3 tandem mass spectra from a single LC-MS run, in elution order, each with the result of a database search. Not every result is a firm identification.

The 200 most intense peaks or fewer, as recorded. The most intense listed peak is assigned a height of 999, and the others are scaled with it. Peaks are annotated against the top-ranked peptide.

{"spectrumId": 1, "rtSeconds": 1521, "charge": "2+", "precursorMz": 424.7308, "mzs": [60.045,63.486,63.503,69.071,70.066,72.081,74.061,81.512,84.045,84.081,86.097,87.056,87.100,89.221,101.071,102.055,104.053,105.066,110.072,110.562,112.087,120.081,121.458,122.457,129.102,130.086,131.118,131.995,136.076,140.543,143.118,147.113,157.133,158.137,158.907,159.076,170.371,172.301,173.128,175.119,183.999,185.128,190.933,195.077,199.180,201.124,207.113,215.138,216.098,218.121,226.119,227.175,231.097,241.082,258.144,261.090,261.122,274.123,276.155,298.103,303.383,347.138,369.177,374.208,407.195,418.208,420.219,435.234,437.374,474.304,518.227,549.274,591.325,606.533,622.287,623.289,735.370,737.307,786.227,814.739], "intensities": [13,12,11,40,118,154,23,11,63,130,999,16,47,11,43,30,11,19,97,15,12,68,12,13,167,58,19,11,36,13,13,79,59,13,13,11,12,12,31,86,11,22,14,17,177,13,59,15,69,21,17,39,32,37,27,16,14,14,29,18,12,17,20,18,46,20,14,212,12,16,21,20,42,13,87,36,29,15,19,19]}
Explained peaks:
| m/z | ion |
|---|---|
| 60.045 | Imm-S |
| 84.045 | Imm-E-H2O |
| 84.081 | Imm-K-NH3 |
| 86.097 | Imm-L/I |
| 87.100 | Imm-L/I M+1 |
| 101.071 | Imm-Q |
| 102.055 | Imm-E |
| 104.053 | Imm-M |
| 129.102 | y1-H2O |
| 130.086 | y1-NH3 |
| 147.113 | y1 |
| 173.128 | int. LS-CO |
| 199.180 | a2 |
| 201.124 | int. LS |
| 216.098 | int. SQ |
| 227.175 | b2 |
| 258.144 | y2-H2O |
| 261.090 | int. ME |
| 276.155 | y2 |
| 347.138 | int. SQM |
| 407.195 | y3 |
| 518.227 | y4-NH3 |
| 622.287 | y5 |
| 623.289 | y5 M+1 |
| 735.370 | y6 |
Peptide call: ILSQMEK, probability 70%

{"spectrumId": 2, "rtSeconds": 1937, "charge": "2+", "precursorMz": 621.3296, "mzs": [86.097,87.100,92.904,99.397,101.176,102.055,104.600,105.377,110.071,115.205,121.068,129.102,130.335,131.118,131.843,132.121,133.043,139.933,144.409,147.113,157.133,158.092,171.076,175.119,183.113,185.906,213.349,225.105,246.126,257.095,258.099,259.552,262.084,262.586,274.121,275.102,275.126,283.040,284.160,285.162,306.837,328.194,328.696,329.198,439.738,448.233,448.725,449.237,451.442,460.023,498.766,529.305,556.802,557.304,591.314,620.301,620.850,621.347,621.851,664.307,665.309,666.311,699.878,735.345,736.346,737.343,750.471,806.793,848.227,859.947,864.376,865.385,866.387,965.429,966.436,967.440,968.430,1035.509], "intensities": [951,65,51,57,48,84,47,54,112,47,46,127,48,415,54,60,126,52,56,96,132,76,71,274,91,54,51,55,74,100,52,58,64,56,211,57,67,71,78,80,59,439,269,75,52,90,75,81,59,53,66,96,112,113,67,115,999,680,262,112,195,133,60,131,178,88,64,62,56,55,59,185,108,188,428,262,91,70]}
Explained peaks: none
Peptide call: no reliable match

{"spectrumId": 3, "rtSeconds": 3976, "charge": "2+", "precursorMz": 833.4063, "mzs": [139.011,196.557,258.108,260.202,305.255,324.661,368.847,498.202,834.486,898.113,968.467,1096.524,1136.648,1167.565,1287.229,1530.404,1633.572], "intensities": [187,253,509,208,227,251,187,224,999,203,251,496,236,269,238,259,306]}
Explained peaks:
| m/z | ion |
|---|---|
| 258.108 | b3 |
| 968.467 | y9 |
| 1096.524 | y11 |
| 1167.565 | y12 |
Peptide call: ADALQAGASQFETSAAK, probability 90%
Modified residues: none; Theoretical neutral mass: 1664.8006 Da

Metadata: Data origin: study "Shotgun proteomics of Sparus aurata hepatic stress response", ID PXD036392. The sample is from Sparus aurata. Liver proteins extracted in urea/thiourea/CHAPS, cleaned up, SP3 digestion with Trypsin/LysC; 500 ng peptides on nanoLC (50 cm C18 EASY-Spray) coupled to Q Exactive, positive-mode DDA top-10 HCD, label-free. Conditions of this sample: material: liver; trial: hypoxia; time: 48 h. The protein sample was treated with trypsin for digestion. MS/MS acquired on Q Exactive.